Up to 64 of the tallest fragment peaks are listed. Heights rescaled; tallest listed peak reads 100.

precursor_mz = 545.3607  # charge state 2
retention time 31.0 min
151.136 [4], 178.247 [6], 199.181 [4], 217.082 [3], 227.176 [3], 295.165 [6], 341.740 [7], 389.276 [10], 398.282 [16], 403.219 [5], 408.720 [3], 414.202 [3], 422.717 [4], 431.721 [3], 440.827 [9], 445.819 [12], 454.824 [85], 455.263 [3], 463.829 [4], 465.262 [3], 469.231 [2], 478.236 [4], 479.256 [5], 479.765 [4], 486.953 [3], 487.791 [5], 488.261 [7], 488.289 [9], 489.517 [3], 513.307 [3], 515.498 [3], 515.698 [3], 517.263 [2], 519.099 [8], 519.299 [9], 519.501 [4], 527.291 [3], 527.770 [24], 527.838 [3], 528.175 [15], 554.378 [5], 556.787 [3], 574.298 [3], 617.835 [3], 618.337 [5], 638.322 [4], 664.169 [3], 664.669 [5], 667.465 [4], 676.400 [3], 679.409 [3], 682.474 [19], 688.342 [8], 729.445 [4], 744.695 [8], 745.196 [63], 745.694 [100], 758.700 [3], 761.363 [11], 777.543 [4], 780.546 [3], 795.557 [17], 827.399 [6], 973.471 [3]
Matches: {"GRKVLKLLY": 0.98}
Molecular formula: C52H92N14O11
Theoretical neutral mass: 1088.7070 Da
Mass error: -0.1 ppm
Bond coverage: 4 of 8
Protein match: E3 ubiquitin-protein ligase DTX3L (DTX3L, Q8TDB6)
Protein positions: 670-678
Precursor neutral mass: 1088.707 Da
Residues whose order the peaks leave open: G1-L5
Interpreted peaks:
151.136 [4] ?, 178.247 [6] ?, 199.181 [4] ?, 217.082 [3] ?, 227.176 [3] ?, 295.165 [6] y2, 341.740 [7] b6²⁺, 389.276 [10] b7-H2O²⁺, 398.282 [16] b7²⁺, 403.219 [5] ?, 408.720 [3] ?, 414.202 [3] ?, 422.717 [4] ?, 431.721 [3] ?, 440.827 [9] ?, 445.819 [12] b8-H2O²⁺, 454.824 [85] b8²⁺, 455.263 [3] ?, 463.829 [4] ?, 465.262 [3] ?, 469.231 [2] ?, 478.236 [4] ?, 479.256 [5] ?, 479.765 [4] ?, 486.953 [3] ?, 487.791 [5] ?, 488.261 [7] ?, 488.289 [9] ?, 489.517 [3] ?, 513.307 [3] ?, 515.498 [3] ?, 515.698 [3] ?, 517.263 [2] ?, 519.099 [8] ?, 519.299 [9] ?, 519.501 [4] ?, 527.291 [3] ?, 527.770 [24] ?, 527.838 [3] ?, 528.175 [15] ?, 554.378 [5] b5, 556.787 [3] ?, 574.298 [3] ?, 617.835 [3] ?, 618.337 [5] ?, 638.322 [4] ?, 664.169 [3] ?, 664.669 [5] ?, 667.465 [4] ?, 676.400 [3] ?, 679.409 [3] ?, 682.474 [19] b6, 688.342 [8] ?, 729.445 [4] ?, 744.695 [8] ?, 745.196 [63] ?, 745.694 [100] ?, 758.700 [3] ?, 761.363 [11] ?, 777.543 [4] b7-H2O, 780.546 [3] ?, 795.557 [17] b7, 827.399 [6] ?, 973.471 [3] ?
Apparently also in the isolation window: KWSTANPSTV/2 at m/z 545.78, with 403.219 -> y4, 517.263 -> y5, 574.298 -> b5, 688.342 -> b6, 973.471 -> b9

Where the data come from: Origin (species): Homo sapiens. Sample details: material: CD34-enriched hematopoietic progenitor cells from mobilized blood; clinical group: benign (no hematological malignancy); extract: HLA class I peptides (W6/32 immunoaffinity); method: nano-LC-MS/MS, Orbitrap Fusion Lumos, CID, positive. Digestion protocol: none (no protease). Fragmentation: CID.